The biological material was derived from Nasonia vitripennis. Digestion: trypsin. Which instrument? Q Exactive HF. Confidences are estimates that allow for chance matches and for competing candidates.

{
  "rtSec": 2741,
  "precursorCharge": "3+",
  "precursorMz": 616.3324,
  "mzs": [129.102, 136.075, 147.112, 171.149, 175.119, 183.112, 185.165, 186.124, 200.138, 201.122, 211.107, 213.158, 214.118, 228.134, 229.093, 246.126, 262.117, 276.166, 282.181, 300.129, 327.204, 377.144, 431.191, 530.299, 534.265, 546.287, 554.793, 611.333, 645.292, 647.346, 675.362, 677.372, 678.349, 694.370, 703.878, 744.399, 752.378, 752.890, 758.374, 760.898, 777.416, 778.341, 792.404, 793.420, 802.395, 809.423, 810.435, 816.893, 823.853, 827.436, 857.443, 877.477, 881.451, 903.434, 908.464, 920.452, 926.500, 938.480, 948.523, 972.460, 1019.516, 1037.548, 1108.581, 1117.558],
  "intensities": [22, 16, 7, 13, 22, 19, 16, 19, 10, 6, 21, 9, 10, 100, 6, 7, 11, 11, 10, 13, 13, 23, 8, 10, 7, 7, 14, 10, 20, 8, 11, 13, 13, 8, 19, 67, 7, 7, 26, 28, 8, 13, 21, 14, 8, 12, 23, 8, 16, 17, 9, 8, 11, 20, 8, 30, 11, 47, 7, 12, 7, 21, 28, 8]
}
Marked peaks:
| m/z | ion |
|---|---|
| 175.119 | y1 +R |
| 534.265 | y6 |
| 647.346 | y7 +L |
| 744.399 | y8 +P |
| 881.451 | y9 +H |
| 938.480 | y10 +G |
| 1037.548 | y11 +V |
| 1108.581 | y12 +A |
| 554.793 | y12^2+ |
| 611.333 | y13^2+ +I |
| 675.362 | y15^2+ +GA |
| 703.878 | y16^2+ +G |
| 760.898 | y17^2+ +N |
| 228.134 | b2 +LN |
| 327.204 | b3 +V |
| 810.435 | b9 |
| 793.420 | b18^2+ |
| 920.452 | y10-18 |
| 546.287 | y12-17^2+ |
| 752.378 | y17-17^2+ |
| 211.107 | b2-17 |
| 948.523 | b11-18 |
| 677.372 | b15-17^2+ |
| 200.138 | a2 |
| 186.124 | int(NV-28) |
| 214.118 | int(NV) |
| 229.093 | int(NGG) |
| 300.129 | int(NGGA) |
Candidate: LNVNGGAIAVGHPLGASGSR (very high)
Modified residues: none
Elemental formula: C78H131N27O25
Mass error: -3.0 ppm
Bonds covered: 14 of 19
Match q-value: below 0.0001
Likely interfering peptide: FNDVITSM(+15.99)YK, 2+, precursor 617.29. Ions: y1 147.112, b2 262.117, b3 377.144, y5 645.292, y6 758.374, y7 857.443